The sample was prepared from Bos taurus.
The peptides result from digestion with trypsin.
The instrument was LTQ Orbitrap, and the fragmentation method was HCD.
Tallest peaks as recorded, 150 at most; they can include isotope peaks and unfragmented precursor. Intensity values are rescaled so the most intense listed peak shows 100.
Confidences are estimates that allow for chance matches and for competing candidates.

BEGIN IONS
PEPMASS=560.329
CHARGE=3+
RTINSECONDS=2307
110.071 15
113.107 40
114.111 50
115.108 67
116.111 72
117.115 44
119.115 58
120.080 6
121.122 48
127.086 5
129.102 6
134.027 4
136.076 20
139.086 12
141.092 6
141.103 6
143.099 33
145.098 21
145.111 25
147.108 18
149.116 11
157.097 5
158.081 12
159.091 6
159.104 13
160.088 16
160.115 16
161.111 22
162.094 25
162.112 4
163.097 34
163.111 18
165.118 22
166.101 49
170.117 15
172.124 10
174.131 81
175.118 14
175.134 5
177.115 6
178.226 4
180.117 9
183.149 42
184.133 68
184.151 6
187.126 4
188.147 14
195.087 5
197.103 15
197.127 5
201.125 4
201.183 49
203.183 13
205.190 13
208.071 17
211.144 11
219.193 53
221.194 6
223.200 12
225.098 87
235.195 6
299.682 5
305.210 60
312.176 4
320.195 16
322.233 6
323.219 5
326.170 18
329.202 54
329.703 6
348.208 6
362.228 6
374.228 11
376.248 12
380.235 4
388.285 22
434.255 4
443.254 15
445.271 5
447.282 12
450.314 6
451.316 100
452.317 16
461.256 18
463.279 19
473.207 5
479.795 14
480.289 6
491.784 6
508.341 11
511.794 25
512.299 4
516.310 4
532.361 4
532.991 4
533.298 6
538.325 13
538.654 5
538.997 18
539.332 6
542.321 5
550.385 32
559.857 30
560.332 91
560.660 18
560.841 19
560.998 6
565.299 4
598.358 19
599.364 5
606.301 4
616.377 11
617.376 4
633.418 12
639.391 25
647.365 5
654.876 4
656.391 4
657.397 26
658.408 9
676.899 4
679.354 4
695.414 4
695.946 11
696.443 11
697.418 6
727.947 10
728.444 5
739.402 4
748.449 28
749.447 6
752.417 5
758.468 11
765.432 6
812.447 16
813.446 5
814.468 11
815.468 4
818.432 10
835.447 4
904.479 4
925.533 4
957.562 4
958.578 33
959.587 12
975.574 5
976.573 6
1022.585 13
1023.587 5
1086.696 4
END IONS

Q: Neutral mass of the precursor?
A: (m/z − 1.00728) × 3 = 1677.965 Da.

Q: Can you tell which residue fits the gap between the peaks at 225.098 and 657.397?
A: They sit 432.299 apart, and that matches lysine (K) with an iTRAQ 8-plex tag (residue mass 432.300).

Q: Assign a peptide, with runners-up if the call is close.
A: SHK[+304.2054]PLDM[+15.9949]VK[+304.2054]
ID confidence: near certain

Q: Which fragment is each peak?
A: 451.316: y1+, 560.332: precursor+++, 225.098: b2+, 116.111: tag reporter, 115.108: tag reporter, 305.210: tag ion, 119.115: tag reporter, 329.202: b3++, 114.111: tag reporter, 121.122: tag reporter, 117.115: tag reporter, 113.107: tag reporter, 550.385: y2+, 748.449: y4-CH4SO+, 657.397: b3+, 511.794: y6++, 639.391: b3-H2O+, 538.997: precursor-CH4SO+++, 326.170: int PLD, 452.317: y1+ M+1, 812.447: y4+, 320.195: b3-H2O++, 197.103: a2+, 110.071: imm(H), 479.795: y6-CH4SO++, 1022.585: y6+, 633.418: y3-CH4SO+, 695.946: y7-CH4SO++, 758.468: int K[+304.2054]PLD, 696.443: y7-CH4SO++ M+1, 727.947: y7++, 749.447: y4-CH4SO+ M+1, 329.703: b3++ M+1, 491.784: b6++, 697.418: y3+, 539.332: precursor-CH4SO+++ M+1, 728.444: y7++ M+1, 473.207: int PLDM[+15.9949], 1023.587: y6+ M+1, 813.446: y4+ M+1, 512.299: y6++ M+1, 925.533: y5+, 565.299: b7++

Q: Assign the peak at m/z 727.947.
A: m/z: 727.947 | Ion: y7++ | Description: the last 7 residues (KPLDMVK), charge 2+

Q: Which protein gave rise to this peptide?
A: Complement C4 (C4, P01030), residues 613 to 621 (not unique: other genes encoding it, 1).

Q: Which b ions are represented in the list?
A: b2, b3, b6 and b7.

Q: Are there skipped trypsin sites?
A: No, none.